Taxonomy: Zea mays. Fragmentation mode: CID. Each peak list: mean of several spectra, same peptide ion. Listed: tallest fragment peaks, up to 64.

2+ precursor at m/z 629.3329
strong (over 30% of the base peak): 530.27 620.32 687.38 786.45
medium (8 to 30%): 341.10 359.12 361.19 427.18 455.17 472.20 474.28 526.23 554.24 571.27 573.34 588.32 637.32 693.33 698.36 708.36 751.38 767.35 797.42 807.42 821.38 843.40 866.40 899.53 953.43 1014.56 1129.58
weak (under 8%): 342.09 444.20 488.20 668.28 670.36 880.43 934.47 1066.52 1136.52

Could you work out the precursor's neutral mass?
First m/z − 1.00728, then × 2: 1256.651 Da.

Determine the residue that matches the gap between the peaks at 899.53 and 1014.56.
They sit 115.03 apart, and that matches aspartate (D) (residue mass 115.03).

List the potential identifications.
QDDLVNVIWR
Match confidence: firm, 99%

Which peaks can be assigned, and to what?
361.19,y2
474.28,y3
573.34,y4
687.38,y5
786.45,y6
899.53,y7
1014.56,y8
1129.58,y9
359.12,b3
472.20,b4
571.27,b5
670.36,y5-17
341.10,b3-18
342.09,b3-17
455.17,b4-17
554.24,b5-17
668.28,b6-17
767.35,b7-17
880.43,b8-17
1066.52,b9-17
444.20,a4
620.32,parent-18^2

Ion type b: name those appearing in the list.
b3, b4 and b5.

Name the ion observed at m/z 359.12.
The annotation at m/z 359.12 is b3, which stands for the first 3 residues (QDD), charge 1+.

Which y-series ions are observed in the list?
y2, y3, y4, y5, y6, y7, y8 and y9.